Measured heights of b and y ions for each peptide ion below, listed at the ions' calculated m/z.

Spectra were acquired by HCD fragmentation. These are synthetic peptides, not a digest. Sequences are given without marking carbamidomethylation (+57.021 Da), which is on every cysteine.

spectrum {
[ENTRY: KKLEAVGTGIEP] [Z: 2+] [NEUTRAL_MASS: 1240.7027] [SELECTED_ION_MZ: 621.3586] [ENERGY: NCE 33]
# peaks
116.071; 100.0 [y1]
884.520; 28.6 [b9]
997.604; 25.6 [b10]
1126.647; 24.2 [b11]
669.429; 16.8 [b6]
570.361; 9.8 [b5]
563.827; 9.8 [b11^2]
499.324; 8.8 [b4]
245.113; 7.8 [y2]
827.499; 5.2 [b8]
257.197; 4.9 [b2]
442.764; 4.9 [b9^2]
726.451; 4.4 [b7]
370.281; 4.3 [b3]
557.311; 2.6 [y11^2]
}

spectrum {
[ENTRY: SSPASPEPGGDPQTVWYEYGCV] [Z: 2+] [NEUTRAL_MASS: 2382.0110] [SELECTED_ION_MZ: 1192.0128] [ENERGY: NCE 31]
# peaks
278.117; 100.0 [y2]
498.202; 57.0 [y4]
335.138; 36.6 [y3]
976.387; 26.3 [y7]
1407.639; 26.2 [b15]
656.289; 19.7 [b7]
627.244; 19.2 [y5]
982.411; 11.2 [b11]
1593.718; 6.7 [b16]
1401.614; 5.6 [y11]
1308.570; 5.6 [b14]
}

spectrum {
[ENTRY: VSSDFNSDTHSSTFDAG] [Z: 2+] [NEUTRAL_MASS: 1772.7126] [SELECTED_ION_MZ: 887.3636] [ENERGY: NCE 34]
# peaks
187.108; 100.0 [b2]
147.076; 49.6 [y2]
389.167; 38.7 [b4]
1238.492; 31.9 [y12]
409.172; 28.4 [y4]
1124.449; 28.0 [y11]
821.342; 25.2 [y8]
922.390; 18.4 [y9]
1385.560; 17.8 [y13]
536.235; 13.7 [b5]
1587.619; 12.6 [y15]
684.284; 11.6 [y7]
1177.476; 10.6 [b11]
1037.417; 10.5 [y10]
1512.624; 7.2 [b14]
794.313; 7.0 [y15^2]
1090.444; 7.0 [b10]
650.278; 5.6 [b6]
1264.508; 5.5 [b12]
1365.555; 5.0 [b13]
}

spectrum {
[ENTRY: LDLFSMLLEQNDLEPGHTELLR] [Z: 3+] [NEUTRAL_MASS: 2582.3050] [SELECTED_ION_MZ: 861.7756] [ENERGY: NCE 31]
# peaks
922.510; 100.0 [y8]
882.450; 34.3 [y15^2]
342.202; 30.1 [b3]
938.992; 29.0 [y16^2]
229.118; 26.2 [b2]
1048.028; 25.8 [y18^2]
825.908; 23.0 [y14^2]
1051.553; 21.3 [y9]
461.759; 19.9 [y8^2]
1004.512; 17.8 [y17^2]
1121.562; 15.4 [y19^2]
175.119; 14.5 [y1]
1164.637; 13.4 [y10]
761.386; 11.6 [y13^2]
697.357; 11.5 [y12^2]
707.343; 10.7 [b6]
631.377; 10.2 [y5]
1393.707; 8.0 [y12]
1279.664; 5.6 [y11]
820.427; 5.2 [b7]
}

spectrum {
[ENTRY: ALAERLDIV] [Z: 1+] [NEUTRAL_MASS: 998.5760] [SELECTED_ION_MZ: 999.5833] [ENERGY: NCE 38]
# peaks
769.420; 100.0 [b7]
185.128; 34.8 [b2]
256.166; 25.3 [b3]
541.309; 23.7 [b5]
}

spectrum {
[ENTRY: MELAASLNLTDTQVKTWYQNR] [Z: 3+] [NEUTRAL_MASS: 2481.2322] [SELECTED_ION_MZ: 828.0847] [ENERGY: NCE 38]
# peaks
261.090; 100.0 [b2]
867.411; 41.4 [y6]
995.506; 31.6 [y7]
374.174; 24.5 [b3]
580.284; 23.8 [y4]
1094.574; 23.4 [y8]
766.363; 22.0 [y5]
1539.755; 16.7 [y12]
1323.680; 16.0 [y10]
175.119; 15.4 [y1]
1438.707; 15.2 [y11]
1222.633; 12.7 [y9]
417.220; 12.2 [y3]
289.162; 6.5 [y2]
445.212; 5.2 [b4]
1652.839; 4.5 [y13]
662.344; 4.0 [y10^2]
1766.882; 3.3 [y14]
770.381; 2.2 [y12^2]
883.945; 1.8 [y14^2]
}

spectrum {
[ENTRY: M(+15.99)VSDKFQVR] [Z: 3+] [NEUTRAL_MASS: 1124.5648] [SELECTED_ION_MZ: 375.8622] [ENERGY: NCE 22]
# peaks
440.238; 100.0 [y7^2]
549.314; 21.7 [y4]
402.246; 18.8 [y3]
489.772; 18.2 [y8^2]
274.187; 11.9 [y2]
339.208; 10.4 [y5^2]
396.722; 8.3 [y6^2]
247.111; 6.8 [b2]
175.119; 6.8 [y1]
275.161; 4.4 [y4^2]
677.409; 3.3 [y5]
792.436; 1.2 [y6]
449.170; 0.7 [b4]
879.468; 0.6 [y7]
577.265; 0.6 [b5]
201.627; 0.5 [y3^2]
}

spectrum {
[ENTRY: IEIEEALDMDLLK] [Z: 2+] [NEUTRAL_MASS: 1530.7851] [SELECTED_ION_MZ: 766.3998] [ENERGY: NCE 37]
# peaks
243.134; 100.0 [b2]
147.113; 22.9 [y1]
260.197; 20.6 [y2]
619.348; 16.5 [y5]
918.496; 15.3 [y8]
1176.582; 14.2 [y10]
734.375; 14.0 [y6]
847.459; 12.6 [y7]
1047.539; 12.4 [y9]
373.281; 11.2 [y3]
488.308; 9.8 [y4]
356.218; 6.9 [b3]
}

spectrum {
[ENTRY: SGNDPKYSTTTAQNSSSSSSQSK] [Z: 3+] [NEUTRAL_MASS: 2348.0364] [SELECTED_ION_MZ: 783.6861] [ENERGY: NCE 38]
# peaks
797.364; 100.0 [y8]
710.332; 92.4 [y7]
623.299; 81.2 [y6]
884.396; 71.5 [y9]
449.235; 66.7 [y4]
234.145; 60.0 [y2]
998.439; 56.1 [y10]
536.267; 53.5 [y5]
362.203; 29.1 [y3]
374.131; 25.1 [b4]
849.374; 23.1 [b8]
147.113; 21.2 [y1]
950.421; 19.2 [b9]
1051.469; 13.9 [b10]
1223.554; 12.2 [b12]
1152.517; 10.1 [b11]
1126.497; 8.7 [y11]
259.104; 7.4 [b3]
762.342; 7.2 [b7]
475.714; 6.3 [b9^2]
676.310; 5.3 [b13^2]
}

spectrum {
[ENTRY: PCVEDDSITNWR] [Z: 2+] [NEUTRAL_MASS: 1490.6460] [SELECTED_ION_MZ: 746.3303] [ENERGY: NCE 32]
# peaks
258.091; 100.0 [b2]
1135.501; 55.6 [y9]
1234.570; 51.4 [y10]
776.405; 31.6 [y6]
1006.459; 30.3 [y8]
357.159; 26.8 [b3]
891.432; 25.3 [y7]
1394.600; 22.5 [y11]
576.289; 21.6 [y4]
175.119; 17.2 [y1]
486.202; 9.6 [b4]
475.241; 9.3 [y3]
361.198; 8.8 [y2]
689.373; 7.1 [y5]
601.229; 6.9 [b5]
716.256; 4.7 [b6]
697.804; 3.1 [y11^2]
803.288; 1.6 [b7]
}

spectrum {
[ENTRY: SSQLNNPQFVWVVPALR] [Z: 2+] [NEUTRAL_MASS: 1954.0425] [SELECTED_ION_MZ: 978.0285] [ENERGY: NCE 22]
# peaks
456.293; 100.0 [y4]
840.509; 35.3 [y7]
1311.757; 34.0 [y11]
555.361; 32.2 [y5]
644.300; 21.4 [b6]
1499.764; 15.9 [b13]
1115.548; 13.6 [b10]
654.430; 11.3 [y6]
939.577; 10.3 [y8]
1425.800; 7.3 [y12]
416.214; 7.2 [b4]
530.257; 7.1 [b5]
1400.696; 7.0 [b12]
1539.843; 6.5 [y13]
1086.646; 6.1 [y9]
303.130; 6.0 [b3]
1016.480; 4.8 [b9]
175.119; 4.7 [y1]
1301.627; 3.8 [b11]
869.411; 3.2 [b8]
890.996; 3.2 [y15^2]
826.967; 3.1 [y14^2]
656.382; 2.5 [y11^2]
1214.704; 2.1 [y10]
288.203; 1.9 [y2]
359.240; 1.5 [y3]
770.425; 1.2 [y13^2]
741.353; 1.2 [b7]
713.404; 1.1 [y12^2]
1780.938; 0.8 [b16]
1652.927; 0.7 [y14]
934.513; 0.6 [y16^2]
1596.817; 0.4 [b14]
1667.854; 0.3 [b15]
}

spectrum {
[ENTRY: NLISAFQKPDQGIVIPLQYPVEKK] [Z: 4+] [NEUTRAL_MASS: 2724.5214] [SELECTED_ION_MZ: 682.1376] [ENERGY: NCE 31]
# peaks
228.134; 100.0 [b2]
1101.630; 91.0 [y9]
551.319; 70.8 [y9^2]
341.218; 52.5 [b3]
600.372; 41.8 [y5]
763.435; 20.3 [y6]
275.208; 12.2 [y2]
607.861; 11.7 [y10^2]
891.493; 11.4 [y7]
1214.714; 10.4 [y10]
1004.578; 7.7 [y8]
1313.783; 6.6 [y11]
147.113; 5.6 [y1]
404.250; 5.2 [y3]
912.517; 4.0 [y16^2]
428.250; 3.5 [b4]
502.792; 3.0 [y8^2]
300.689; 2.8 [y5^2]
650.338; 2.8 [b12^2]
976.564; 2.4 [y17^2]
795.777; 1.8 [y21^3]
774.414; 1.7 [b7]
657.395; 1.7 [y11^2]
382.221; 1.7 [y6^2]
499.287; 1.6 [b5]
446.250; 1.6 [y7^2]
706.880; 1.3 [b13^2]
646.356; 1.3 [b6]
833.472; 1.2 [y22^3]
756.414; 1.1 [b14^2]
1040.594; 1.1 [y18^2]
1299.669; 0.9 [b12]
1149.646; 0.8 [y20^2]
1114.128; 0.7 [y19^2]
1193.162; 0.6 [y21^2]
743.088; 0.6 [y19^3]
255.150; 0.5 [y6^3]
713.937; 0.5 [y12^2]
1483.888; 0.4 [y13]
766.767; 0.4 [y20^3]
608.680; 0.3 [y16^3]
}